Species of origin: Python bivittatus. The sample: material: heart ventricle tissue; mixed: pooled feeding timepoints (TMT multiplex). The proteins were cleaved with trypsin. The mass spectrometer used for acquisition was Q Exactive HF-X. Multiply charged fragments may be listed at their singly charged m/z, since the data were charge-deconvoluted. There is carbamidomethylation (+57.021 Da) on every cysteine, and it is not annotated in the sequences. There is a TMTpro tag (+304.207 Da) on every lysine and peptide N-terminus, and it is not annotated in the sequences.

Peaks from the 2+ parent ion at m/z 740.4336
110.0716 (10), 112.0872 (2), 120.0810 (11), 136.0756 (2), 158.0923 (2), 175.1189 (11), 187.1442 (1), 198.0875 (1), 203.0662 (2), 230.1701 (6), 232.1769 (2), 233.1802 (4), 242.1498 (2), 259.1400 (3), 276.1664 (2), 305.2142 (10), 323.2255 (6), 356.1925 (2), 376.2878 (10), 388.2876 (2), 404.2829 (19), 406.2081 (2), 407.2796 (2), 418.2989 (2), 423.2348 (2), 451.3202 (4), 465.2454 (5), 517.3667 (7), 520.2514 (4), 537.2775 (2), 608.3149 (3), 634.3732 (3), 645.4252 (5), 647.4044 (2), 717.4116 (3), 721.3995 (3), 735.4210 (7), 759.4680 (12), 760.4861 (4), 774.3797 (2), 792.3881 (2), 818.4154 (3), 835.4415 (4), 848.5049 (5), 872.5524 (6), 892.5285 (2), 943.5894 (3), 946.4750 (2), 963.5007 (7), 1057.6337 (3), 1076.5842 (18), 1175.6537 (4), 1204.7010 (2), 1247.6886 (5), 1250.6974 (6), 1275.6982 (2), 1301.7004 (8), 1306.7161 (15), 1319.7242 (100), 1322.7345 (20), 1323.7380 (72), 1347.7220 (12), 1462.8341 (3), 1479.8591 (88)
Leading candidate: VIQNLANFTR
Assignment confidence: confident
Molecular formula: C60[13C]7H111N17[15N]2O18
Error: -0.2 ppm
Explained intensity: 43%
Backbone bonds with an ion: 9 of 9
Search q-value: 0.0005
Species: Python bivittatus
Measured neutral mass: 1478.853 Da
Order not fixed by the main ion series: none
Fragment annotation: 112.09 -> imm(R-NH3), 120.08 -> imm(F), 158.09 -> y1-NH3, 175.12 -> y1, 259.14 -> y2-NH3, 276.17 -> y2, 305.21 -> tag ion, 356.19 -> int. IQN, 376.29 -> a1, 404.28 -> b1, 406.21 -> y3-NH3, 423.23 -> y3, 517.37 -> b2, 520.25 -> y4-NH3, 537.28 -> y4, 608.31 -> y5, 645.43 -> b3, 721.40 -> y6, 759.47 -> b4, 818.42 -> y7-NH3, 835.44 -> y7, 872.55 -> b5, 943.59 -> b6, 946.48 -> y8-NH3, 963.50 -> y8, 1057.63 -> b7, 1076.58 -> y9, 1204.70 -> b8, 1479.86 -> parent